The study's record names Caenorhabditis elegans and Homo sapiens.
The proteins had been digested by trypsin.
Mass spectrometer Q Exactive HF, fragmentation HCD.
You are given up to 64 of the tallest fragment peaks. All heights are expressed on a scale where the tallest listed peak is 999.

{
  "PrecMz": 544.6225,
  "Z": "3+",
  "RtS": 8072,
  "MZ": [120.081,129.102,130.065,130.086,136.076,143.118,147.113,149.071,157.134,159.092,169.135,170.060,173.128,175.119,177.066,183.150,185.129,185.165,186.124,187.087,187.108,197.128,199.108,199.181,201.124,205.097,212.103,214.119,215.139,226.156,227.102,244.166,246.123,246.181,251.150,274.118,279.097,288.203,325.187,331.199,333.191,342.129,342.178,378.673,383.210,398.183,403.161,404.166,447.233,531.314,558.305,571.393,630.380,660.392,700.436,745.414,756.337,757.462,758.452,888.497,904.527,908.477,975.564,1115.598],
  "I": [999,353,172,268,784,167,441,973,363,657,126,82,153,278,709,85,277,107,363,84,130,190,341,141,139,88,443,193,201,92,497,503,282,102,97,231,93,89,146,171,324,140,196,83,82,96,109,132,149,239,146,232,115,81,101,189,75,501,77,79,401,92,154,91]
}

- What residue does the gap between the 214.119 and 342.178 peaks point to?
  A difference of 128.059 is observed; it matches glutamine (Q), residue mass 128.059.

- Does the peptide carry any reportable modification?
  No reportable modification.

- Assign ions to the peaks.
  {"y1-18": 129.10, "y1-17": 130.09, "imm Y": 136.08, "y1": 147.11, "imm W": 159.09, "a2": 186.12, "b2": 214.12, "y2-18": 226.16, "y2": 244.17, "int. VQP": 325.19, "y3": 331.20, "b3": 342.18, "int. PVW": 383.21, "y5": 531.31, "y6": 630.38, "y7": 745.41, "y8": 908.48}

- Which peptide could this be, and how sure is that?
  NVQPVWYDVSLSPK
Certainty: 99%

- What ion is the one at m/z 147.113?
  The ion y1 accounts for m/z 147.113: the last residue (K), charge 1+.

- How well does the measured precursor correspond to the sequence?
  Calculated m/z 544.6191 implies an error of +6.2 ppm.

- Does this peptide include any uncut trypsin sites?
  The peptide contains none.

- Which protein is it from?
  Aminopeptidase-like protein AC3.5 (AC3.5, Q17405, Caenorhabditis elegans), residues 159 to 172.